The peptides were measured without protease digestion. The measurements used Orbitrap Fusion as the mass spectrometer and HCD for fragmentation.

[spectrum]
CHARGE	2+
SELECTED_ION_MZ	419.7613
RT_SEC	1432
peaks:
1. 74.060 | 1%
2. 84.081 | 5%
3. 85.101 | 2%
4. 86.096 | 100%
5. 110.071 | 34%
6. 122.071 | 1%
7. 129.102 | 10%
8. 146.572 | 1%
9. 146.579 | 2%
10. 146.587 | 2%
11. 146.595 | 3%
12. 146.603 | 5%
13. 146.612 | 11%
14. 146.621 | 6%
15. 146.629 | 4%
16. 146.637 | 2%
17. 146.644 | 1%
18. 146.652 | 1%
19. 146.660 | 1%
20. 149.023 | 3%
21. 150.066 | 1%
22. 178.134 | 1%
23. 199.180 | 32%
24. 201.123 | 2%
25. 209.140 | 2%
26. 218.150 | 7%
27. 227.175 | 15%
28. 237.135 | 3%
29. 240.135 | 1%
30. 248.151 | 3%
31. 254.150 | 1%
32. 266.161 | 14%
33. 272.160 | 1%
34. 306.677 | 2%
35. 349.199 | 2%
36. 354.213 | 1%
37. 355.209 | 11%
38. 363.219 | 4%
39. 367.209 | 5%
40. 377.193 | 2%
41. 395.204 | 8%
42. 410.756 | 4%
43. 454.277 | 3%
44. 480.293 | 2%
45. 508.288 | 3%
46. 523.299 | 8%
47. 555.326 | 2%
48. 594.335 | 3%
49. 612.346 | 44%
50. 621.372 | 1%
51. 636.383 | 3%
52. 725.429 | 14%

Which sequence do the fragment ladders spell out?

For precursor m/z 419.7613 and charge 2+: neutral mass 837.508 Da.

In the y series, reading runs from the C-terminus and begins at water plus a proton (19.018):
y2 218.150: +199.132 = perhaps A + K (order unknown)
y3 355.209: +137.059 = H
y4 454.277: +99.068 = V
y5 555.326: +101.049 = T
y6 612.346: +57.020 = G
y7 725.429: +113.083 = L/I
Delta mass, final y ion to intact peptide (MH+): 113.09 = L/I

b ladder as read from the N-terminus, with a proton (1.007) as the base:
b2 227.175: +226.168 = perhaps L/I + L/I
b? 621.372: +394.197 = a stretch of undetermined residues
Subtracting water and the last b ion from MH+: 199.13 = perhaps A + K (order unknown)

Together the steps give LLGTVH<199.132>, with each open stretch written as its mass. I and L are not distinguished.

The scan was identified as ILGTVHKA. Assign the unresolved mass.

Gap 199.132 -> KA (199.132)
Its calculated mass is 837.507 Da, and the precursor gives 837.508.

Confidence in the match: confident, 99%
Ions assigned: 74.060 (Imm-T), 84.081 (Imm-K-NH3), 86.096 (Imm-L/I), 110.071 (Imm-H), 199.180 (a_2), 201.123 (y_2-NH3), 209.140 (int VH-CO), 218.150 (y_2), 227.175 (b_2), 237.135 (int VH), 254.150 (int LGT-H2O), 266.161 (int HK), 272.160 (int LGT), 306.677 (y_6++), 354.213 (y_7-H2O++), 355.209 (y_3), 363.219 (y_7++), 395.204 (int GTVH), 410.756 (prec-H2O++), 454.277 (y_4), 555.326 (y_5), 594.335 (y_6-H2O), 612.346 (y_6), 621.372 (b_6), 725.429 (y_7)